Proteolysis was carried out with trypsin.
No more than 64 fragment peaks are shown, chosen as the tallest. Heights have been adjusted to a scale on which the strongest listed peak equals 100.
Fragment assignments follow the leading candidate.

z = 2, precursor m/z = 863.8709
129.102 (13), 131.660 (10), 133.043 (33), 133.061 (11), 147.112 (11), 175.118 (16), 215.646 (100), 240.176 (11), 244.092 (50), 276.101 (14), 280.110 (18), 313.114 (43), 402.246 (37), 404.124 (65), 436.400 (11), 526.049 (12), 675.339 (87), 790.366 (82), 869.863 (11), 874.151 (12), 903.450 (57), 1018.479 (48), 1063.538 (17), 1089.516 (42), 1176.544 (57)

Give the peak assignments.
{"y1": 175.118, "y3": 402.246, "y6": 675.339, "y7": 790.366, "y8": 903.450, "y9": 1018.479, "y10": 1089.516, "y11": 1176.544, "b2": 244.092, "b3": 404.124, "Imm-C(cam)": 133.043}

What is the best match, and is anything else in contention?
- DQC(+57.02)FSADLN(+0.98)SADVQR [very strong]

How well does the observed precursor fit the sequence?
A theoretical m/z of 863.8705 puts the error at +0.5 ppm.

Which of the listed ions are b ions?
b2 and b3.

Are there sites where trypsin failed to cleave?
None.

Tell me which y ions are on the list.
y1, y3, y6, y7, y8, y9, y10 and y11.